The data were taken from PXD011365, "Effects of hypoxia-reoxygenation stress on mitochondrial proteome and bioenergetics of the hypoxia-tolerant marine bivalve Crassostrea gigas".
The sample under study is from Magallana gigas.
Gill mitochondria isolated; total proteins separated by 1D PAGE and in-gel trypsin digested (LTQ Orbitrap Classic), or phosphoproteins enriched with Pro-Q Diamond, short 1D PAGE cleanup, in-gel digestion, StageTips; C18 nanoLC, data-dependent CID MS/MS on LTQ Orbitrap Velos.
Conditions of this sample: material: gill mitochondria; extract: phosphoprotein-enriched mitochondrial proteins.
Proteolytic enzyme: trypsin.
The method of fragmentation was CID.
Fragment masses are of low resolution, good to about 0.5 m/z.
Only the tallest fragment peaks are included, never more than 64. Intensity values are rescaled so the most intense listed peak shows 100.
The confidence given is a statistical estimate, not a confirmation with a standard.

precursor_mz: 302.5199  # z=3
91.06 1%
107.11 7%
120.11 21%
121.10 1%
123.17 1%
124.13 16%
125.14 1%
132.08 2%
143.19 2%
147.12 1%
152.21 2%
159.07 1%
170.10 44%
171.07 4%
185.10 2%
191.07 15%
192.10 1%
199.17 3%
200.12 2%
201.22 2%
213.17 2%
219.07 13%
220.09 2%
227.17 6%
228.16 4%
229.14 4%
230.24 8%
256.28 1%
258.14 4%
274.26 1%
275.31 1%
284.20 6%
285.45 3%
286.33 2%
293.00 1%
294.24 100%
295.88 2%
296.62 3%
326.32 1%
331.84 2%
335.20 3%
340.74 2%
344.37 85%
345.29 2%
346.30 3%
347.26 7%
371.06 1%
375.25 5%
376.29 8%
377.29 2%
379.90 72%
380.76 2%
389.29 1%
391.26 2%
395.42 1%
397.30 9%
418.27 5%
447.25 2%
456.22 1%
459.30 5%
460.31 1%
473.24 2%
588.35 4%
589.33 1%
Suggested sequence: FAVELAKK
Estimated confidence: 99%
Chemical formula: C43H72N10O11
Monoisotopic mass: 904.5382 Da
Precursor error: -0.4 ppm
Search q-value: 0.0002
Observed mass: 904.538 Da
Order not fixed by the main ion series: A6-K8
Fragment matches: [(120.11, "imm F"), (191.07, "a2"), (219.07, "b2"), (258.14, "y2-NH3"), (344.37, "y6²⁺"), (346.30, "y3"), (379.90, "y7²⁺"), (459.30, "y4"), (460.31, "y4+i"), (588.35, "y5"), (589.33, "y5+i")]